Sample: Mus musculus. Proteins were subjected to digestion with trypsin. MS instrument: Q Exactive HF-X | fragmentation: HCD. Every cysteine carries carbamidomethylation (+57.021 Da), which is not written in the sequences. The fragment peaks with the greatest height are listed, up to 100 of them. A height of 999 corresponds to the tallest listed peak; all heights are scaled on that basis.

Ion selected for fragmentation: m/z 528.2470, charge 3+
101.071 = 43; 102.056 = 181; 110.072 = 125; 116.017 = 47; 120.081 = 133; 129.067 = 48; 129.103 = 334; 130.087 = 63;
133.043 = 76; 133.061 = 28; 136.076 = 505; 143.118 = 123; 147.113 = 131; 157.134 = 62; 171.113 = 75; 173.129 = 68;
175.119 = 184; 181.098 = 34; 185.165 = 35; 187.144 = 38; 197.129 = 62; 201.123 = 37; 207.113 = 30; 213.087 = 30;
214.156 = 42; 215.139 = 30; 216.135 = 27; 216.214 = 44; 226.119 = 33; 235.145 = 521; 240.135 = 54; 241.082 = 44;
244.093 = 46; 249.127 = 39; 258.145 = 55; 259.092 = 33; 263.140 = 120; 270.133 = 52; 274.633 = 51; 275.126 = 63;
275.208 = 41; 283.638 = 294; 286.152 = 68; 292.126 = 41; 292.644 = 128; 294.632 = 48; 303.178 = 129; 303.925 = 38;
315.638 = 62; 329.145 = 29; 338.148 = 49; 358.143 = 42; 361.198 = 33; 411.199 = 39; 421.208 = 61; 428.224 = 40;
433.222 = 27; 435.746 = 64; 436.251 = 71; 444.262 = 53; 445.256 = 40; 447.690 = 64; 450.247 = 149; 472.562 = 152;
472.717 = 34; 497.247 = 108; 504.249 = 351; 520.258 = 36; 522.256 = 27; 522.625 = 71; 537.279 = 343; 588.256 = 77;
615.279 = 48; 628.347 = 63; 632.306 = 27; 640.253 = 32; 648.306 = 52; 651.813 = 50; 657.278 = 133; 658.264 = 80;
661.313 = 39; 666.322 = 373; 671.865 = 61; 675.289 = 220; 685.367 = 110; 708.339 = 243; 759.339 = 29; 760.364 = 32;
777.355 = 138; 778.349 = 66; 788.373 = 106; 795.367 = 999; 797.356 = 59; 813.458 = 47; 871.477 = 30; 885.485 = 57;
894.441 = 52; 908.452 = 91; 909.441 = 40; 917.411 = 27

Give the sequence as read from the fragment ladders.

With a charge of 3+, the precursor at m/z 528.2470 amounts to 1581.719 Da as a neutral molecule.

y ladder from the C-terminus, baseline water + proton = 19.018:
y1 175.119: +156.101 = R
y2 303.178: +128.059 = Q
y3 450.247: +147.069 = F
y4 537.279: +87.032 = S
y5 666.322: +129.043 = E
y6 795.367: +129.045 = E
y7 908.452: +113.085 = L/I
Between the last y ion and the whole peptide (MH+): 674.27 = unidentified residues

The b series is read from the N-terminus and starts from a proton (1.007):
b? 428.224: +427.217 = unidentified residues
b? 588.256: +160.032 = C(+57.02)
b? 675.289: +87.033 = S
b? 788.373: +113.084 = L/I
b? 917.411: +129.038 = E

So far the sequence reads (427.217 Da)CSLEESFQR, with masses in place of the unread parts. Each L may be isoleucine.

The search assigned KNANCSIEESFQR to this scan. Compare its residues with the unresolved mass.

Gap 427.217 -> KNAN (427.218)
Total: 1581.721 Da calculated, 1581.719 Da from the precursor.

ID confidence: almost certain
Assignments: immonium Q at 101.071, immonium E at 102.056, immonium F at 120.081, immonium C(cam) at 133.043, y1 at 175.119, b2-17 at 226.119, y2-17 at 286.152, b5^2 at 294.632, y2 at 303.178, b6-18^2 at 329.145, b6^2 at 338.148, b4-17 at 411.199, b4 at 428.224, y3-17 at 433.222, y3 at 450.247, y4-17 at 520.258, y4 at 537.279, b5 at 588.256, y5-18 at 648.306, b6-18 at 657.278, b6-17 at 658.264, y5 at 666.322, b6 at 675.289, y6-18 at 777.355, b7 at 788.373, y6 at 795.367, y7 at 908.452, b8 at 917.411